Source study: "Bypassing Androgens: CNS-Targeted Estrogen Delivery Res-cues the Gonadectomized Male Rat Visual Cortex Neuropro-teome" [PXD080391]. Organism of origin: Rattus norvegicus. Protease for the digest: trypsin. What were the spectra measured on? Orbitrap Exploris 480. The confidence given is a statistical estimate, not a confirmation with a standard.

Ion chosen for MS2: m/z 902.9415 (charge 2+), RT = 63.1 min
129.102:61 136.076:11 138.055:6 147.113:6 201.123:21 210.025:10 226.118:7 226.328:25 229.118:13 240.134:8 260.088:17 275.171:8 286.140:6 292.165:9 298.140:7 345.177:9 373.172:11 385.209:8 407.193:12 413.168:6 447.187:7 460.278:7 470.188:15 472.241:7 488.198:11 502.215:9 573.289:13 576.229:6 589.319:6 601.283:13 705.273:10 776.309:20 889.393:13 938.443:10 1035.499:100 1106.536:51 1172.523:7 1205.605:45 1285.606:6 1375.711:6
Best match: YKDIIDSFYQEQKQ
Reliability: 0.90
Modified residues: none
Calculated monoisotopic mass: 1803.8679 Da
Bonds covered: 5 of 13
Taxon: Rattus norvegicus
Residues the ladder does not order: Y1-K2, D6-Q12, K13-Q14
Matched peaks:
129.102 61 ?
136.076 11 imm. Y
138.055 6 ?
147.113 6 ?
201.123 21 ?
210.025 10 ?
226.118 7 ?
226.328 25 ?
229.118 13 ?
240.134 8 ?
260.088 17 ?
275.171 8 y2
286.140 6 ?
292.165 9 b2
298.140 7 ?
345.177 9 ?
373.172 11 ?
385.209 8 ?
407.193 12 b3
413.168 6 ?
447.187 7 ?
460.278 7 ?
470.188 15 ?
472.241 7 ?
488.198 11 ?
502.215 9 ?
573.289 13 ?
576.229 6 ?
589.319 6 ?
601.283 13 ?
705.273 10 ?
776.309 20 ?
889.393 13 ?
938.443 10 ?
1035.499 100 ?
1106.536 51 ?
1172.523 7 y9
1205.605 45 ?
1285.606 6 y10
1375.711 6 ?